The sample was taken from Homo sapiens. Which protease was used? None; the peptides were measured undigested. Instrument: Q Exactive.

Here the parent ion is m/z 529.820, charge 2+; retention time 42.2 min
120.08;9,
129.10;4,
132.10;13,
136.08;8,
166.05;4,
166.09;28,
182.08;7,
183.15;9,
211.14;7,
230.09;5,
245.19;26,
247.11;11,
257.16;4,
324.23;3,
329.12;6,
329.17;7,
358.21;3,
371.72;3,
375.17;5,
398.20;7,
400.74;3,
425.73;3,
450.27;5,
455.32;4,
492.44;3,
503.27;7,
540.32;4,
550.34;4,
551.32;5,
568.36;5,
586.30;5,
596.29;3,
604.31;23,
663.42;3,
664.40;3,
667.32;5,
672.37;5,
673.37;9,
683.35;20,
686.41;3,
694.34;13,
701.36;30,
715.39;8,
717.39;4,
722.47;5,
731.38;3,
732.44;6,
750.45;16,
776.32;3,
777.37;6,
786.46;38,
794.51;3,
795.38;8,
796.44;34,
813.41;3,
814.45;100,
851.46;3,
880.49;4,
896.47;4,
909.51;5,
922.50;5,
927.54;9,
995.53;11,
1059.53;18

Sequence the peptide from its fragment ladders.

For the precursor at m/z 529.820 in charge state 2+, the neutral mass is 1057.625 Da.

Take water plus a proton (19.018) as the start and read the y series from the C-terminus:
y1 132.10: +113.08 = L/I
y2 245.19: +113.09 = L/I
y4 455.32: +210.13 = a gap that could be L/I + P
Between the last y ion and the whole peptide (MH+): 603.31 = a gap of unknown composition

From a start of one proton (1.007), the b ions read from the N-terminal end:
b2 247.11: +246.10 = a gap that could be M(+15.99) + V
b3 375.17: +128.06 = Q
b4 503.27: +128.10 = K
b5 604.31: +101.04 = T
b6 701.36: +97.05 = P
b7 814.45: +113.09 = L/I
b8 927.54: +113.09 = L/I
From the last b ion to the whole peptide (MH+, less water): 113.08 = L/I

Partial sequence: [gap 246.10]QKTPLLL. I and L are not distinguished.

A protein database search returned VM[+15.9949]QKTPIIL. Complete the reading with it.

246.10 = VM[+15.9949] (calculated 246.104)
The whole peptide comes to 1057.621 Da, against 1057.625 measured.

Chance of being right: 99%
Annotation:
mz,ion
132.10,y1
183.15,int(PI-CO)
211.14,int(PI)
245.19,y2
247.11,b2
257.16,int(QK)
324.23,int(PII)
358.21,int(QKT)
375.17,b3
455.32,y4
503.27,b4
586.30,b5-H2O
604.31,b5
673.37,a6
683.35,b6-H2O
701.36,b6
750.45,b7-CH4SO
786.46,a7
794.51,y7-H2O
796.44,b7-H2O
814.45,b7
927.54,b8